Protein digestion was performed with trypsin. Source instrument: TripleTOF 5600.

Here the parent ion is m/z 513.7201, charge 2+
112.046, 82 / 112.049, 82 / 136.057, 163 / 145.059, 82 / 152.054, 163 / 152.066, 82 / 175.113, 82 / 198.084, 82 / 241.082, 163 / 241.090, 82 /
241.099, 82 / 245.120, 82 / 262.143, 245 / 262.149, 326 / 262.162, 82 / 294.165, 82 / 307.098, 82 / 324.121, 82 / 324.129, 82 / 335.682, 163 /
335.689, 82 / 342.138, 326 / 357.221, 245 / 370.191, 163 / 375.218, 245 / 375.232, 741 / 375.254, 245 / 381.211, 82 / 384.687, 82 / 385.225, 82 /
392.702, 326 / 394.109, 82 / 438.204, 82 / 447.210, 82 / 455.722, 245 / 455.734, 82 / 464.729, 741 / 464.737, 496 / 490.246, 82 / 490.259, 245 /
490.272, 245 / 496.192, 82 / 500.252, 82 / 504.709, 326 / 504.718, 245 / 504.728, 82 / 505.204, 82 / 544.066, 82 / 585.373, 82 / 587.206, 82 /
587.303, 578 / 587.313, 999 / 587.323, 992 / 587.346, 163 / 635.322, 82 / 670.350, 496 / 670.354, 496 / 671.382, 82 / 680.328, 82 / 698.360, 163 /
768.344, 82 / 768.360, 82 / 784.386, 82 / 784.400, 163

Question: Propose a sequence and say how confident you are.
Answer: GSNT(ph)PDISR (prob. 99%)

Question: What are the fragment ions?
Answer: b2+ 145.059 | b3-H2O+ 241.090 | y2-NH3+ 245.120 | y2+ 262.149 | y5++ 294.165 | y6-H3PO4++ 335.682 | b4-H3PO4+ 342.138 | y3-H2O+ 357.221 | y3+ 375.232 | y7-H3PO4++ 392.702 | p-H3PO4++ 464.729 | y4+ 490.259 | p-H2O++ 504.709 | p-NH3++ 505.204 | y5+ 587.313 | y6-H3PO4+ 670.350 | y7-H3PO4+ 784.400